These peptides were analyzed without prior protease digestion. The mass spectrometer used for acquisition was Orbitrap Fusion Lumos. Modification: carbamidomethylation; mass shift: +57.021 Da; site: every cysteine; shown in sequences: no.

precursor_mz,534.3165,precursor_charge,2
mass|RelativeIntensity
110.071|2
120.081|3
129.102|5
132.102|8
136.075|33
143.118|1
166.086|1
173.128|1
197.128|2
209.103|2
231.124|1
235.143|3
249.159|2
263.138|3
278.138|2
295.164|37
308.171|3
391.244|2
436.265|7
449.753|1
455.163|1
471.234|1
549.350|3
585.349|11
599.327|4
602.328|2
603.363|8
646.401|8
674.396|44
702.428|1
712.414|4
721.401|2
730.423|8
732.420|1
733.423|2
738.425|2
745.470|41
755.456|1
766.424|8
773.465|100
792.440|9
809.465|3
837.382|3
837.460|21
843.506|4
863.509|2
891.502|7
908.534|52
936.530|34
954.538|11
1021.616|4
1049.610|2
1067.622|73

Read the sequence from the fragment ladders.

The neutral mass of the precursor (m/z 534.3165, 2+) is 1066.618 Da.

The y ions, taken from the C-terminus, build up from water plus a proton (19.018):
y1 132.102: +113.084 = L/I
y2 295.164: +163.062 = Y
y ion 602.328: +307.164 = an unresolved gap
y ion 730.423: +128.095 = K
y ion 843.506: +113.083 = L/I
Going from the last y ion to the whole peptide (MH+): 224.12 = an unresolved gap

b series, reading in from the N-terminus, initial value a proton (1.007):
b ion 603.363: +602.356 = an unresolved gap
b ion 674.396: +71.033 = A
b ion 773.465: +99.069 = V
b ion 936.530: +163.065 = Y
The whole peptide (MH+ - H2O) lies 113.09 above the last b ion, matching L/I

Joining the ladders at b 603.363 and y 602.328: 137.06 = H

The steps fix [gap 224.12]LKHAVYL, where a mass stands for residues that they leave open. Leu and Ile weigh the same, so both are written L.

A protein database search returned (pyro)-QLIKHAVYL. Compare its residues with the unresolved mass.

Gap 224.12 -> (pyro)-QL (224.116)
Total: 1066.618 Da calculated, 1066.618 Da from the precursor.

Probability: 0.99
Fragment assignments: 110.071: H immonium; 132.102: y1; 136.075: Y immonium; 197.128: a2; 209.103: int HA; 235.143: int VY-CO; 263.138: int VY; 295.164: y2; 308.171: int HAV; 436.265: int KHAV; 471.234: int HAVY; 585.349: b5-H2O; 602.328: y5; 603.363: b5; 646.401: a6; 674.396: b6; 730.423: y6; 745.470: a7; 755.456: b7-H2O; 773.465: b7; 843.506: y7; 908.534: a8; 936.530: b8; 1067.622: p